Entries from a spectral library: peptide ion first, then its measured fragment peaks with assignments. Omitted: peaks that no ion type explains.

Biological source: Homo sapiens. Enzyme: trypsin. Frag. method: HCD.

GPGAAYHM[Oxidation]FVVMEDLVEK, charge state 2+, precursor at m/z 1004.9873
- [129.103, 19%] = y1-H2O
- [147.114, 20%] = y1
- [258.145, 30%] = y2-H2O
- [276.158, 34%] = y2
- [354.177, 18%] = b5
- [375.224, 26%] = y3
- [376.118, 15%] = internal MED
- [488.311, 21%] = y4
- [517.239, 19%] = b6
- [603.338, 9%] = y5
- [626.304, 9%] = a7
- [654.301, 25%] = b7
- [737.339, 8%] = b8-CH4SO
- [761.332, 31%] = b14^2
- [863.417, 9%] = y7
- [962.499, 16%] = y8
- [972.981, 100%] = precursor-CH4SO^2
- [983.477, 9%] = b10-CH4SO
- [1044.508, 16%] = y9-NH3
- [1047.469, 14%] = b10
- [1048.478, 16%] = b10+i
- [1082.549, 16%] = b11-CH4SO
- [1146.554, 20%] = b11
- [1208.637, 20%] = y10
- [1291.667, 20%] = y11-CH4SO
- [1355.674, 16%] = y11
- [1428.725, 8%] = y12-CH4SO
- [1492.741, 16%] = y12
- [1521.650, 8%] = b14
- [1522.666, 9%] = b14+i
Probability: 0.99